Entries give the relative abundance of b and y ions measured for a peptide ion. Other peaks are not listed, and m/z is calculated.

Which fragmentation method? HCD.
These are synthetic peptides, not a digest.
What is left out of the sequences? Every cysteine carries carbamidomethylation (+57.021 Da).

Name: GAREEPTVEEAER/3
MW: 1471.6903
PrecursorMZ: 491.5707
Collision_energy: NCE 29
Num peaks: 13
175.119 150 y1
304.162 50 y2
320.656 100 b6++
371.180 130 b7++
375.199 280 y3
420.714 80 b8++
504.241 410 y4
543.252 340 b5
633.284 999 y5
732.352 350 y6
741.353 440 b7
833.400 50 y7
840.421 140 b8

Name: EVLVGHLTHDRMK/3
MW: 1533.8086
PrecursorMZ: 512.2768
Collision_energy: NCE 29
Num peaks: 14
147.113 60 y1
229.118 110 b2
342.202 20 b3
434.254 30 y3
519.269 100 y8++
547.780 999 y9++
549.281 60 y4
597.314 599 y10++
653.856 729 y11++
686.340 80 y5
694.859 50 b12++
703.390 20 y12++
787.388 100 y6
900.472 100 y7

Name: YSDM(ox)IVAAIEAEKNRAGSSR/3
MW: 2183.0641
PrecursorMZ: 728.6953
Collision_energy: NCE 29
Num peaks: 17
175.119 20 y1
251.103 70 b2
366.130 70 b3
438.244 20 y8++
513.165 150 b4
538.284 70 y10++
602.805 50 y11++
626.249 80 b5
659.347 100 y12++
694.866 220 y13++
725.317 20 b6
730.384 799 y14++
779.918 999 y15++
836.460 340 y16++
909.978 70 y17++
967.492 160 y18++
1011.008 140 y19++

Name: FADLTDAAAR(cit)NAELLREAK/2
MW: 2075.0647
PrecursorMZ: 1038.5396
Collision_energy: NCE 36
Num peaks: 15
219.113 230 b2
334.140 999 b3
447.224 100 b4
503.294 130 y4
616.378 130 y5
729.462 200 y6
734.336 40 b7
805.373 90 b8
858.504 120 y7
929.541 200 y8
1043.584 559 y9
1200.670 50 y10
1271.707 140 y11
1342.744 130 y12
1413.781 100 y13

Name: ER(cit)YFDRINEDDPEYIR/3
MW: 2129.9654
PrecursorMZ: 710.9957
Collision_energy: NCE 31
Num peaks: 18
175.119 90 y1
287.135 50 b2
288.203 30 y2
339.184 310 y5++
396.698 30 y6++
450.198 20 b3
451.266 140 y3
580.309 100 y4
677.362 999 y5
710.347 140 y11++
767.860 250 y12++
792.389 150 y6
841.394 440 y13++
907.416 100 y7
922.926 809 y14++
1036.458 60 y8
1150.501 60 y9
1263.585 10 y10

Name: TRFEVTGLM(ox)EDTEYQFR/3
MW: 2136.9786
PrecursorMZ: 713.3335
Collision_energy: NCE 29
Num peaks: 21
175.119 190 y1
322.187 240 y2
396.206 70 b7++
450.246 230 y3
452.748 180 b8++
526.266 50 b9++
534.267 190 b4
613.309 619 y4
617.756 180 y9++
633.336 330 b5
698.824 120 b12++
734.383 270 b6
742.352 430 y5
791.405 909 b7
843.400 649 y6
904.489 999 b8
958.427 539 y7
1051.524 230 b9
1087.469 669 y8
1180.567 40 b10
1234.505 160 y9